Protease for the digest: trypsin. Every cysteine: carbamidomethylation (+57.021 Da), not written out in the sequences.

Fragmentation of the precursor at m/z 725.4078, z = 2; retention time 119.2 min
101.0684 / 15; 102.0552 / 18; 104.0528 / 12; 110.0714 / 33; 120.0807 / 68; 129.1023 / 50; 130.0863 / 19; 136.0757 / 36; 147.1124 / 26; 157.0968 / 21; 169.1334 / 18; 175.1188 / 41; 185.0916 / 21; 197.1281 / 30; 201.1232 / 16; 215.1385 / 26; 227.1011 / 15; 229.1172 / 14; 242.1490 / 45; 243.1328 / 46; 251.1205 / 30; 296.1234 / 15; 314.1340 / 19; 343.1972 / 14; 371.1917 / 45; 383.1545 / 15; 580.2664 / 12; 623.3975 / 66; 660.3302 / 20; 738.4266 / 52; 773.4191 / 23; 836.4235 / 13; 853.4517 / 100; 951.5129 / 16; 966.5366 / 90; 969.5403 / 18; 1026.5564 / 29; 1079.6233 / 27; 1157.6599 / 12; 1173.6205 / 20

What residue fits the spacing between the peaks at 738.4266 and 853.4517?
The step is 115.0251; asparagine (N) with deamidation has residue mass 115.0269 and matches it.

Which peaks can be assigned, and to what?
- immonium E, 102.06
- immonium H, 110.07
- y1, 175.12
- int IN[Deamidated]-CO, 201.12
- int IE-CO, 215.14
- int IN[Deamidated], 229.12
- b3, 242.15
- int IE, 243.13
- a4, 343.20
- b4, 371.19
- y5, 623.40
- y6, 738.43
- y7-NH3, 836.42
- y7, 853.45
- y8, 966.54
- y9, 1079.62

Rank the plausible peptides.
- GAIEIIN[Deamidated]DVHLVR	very high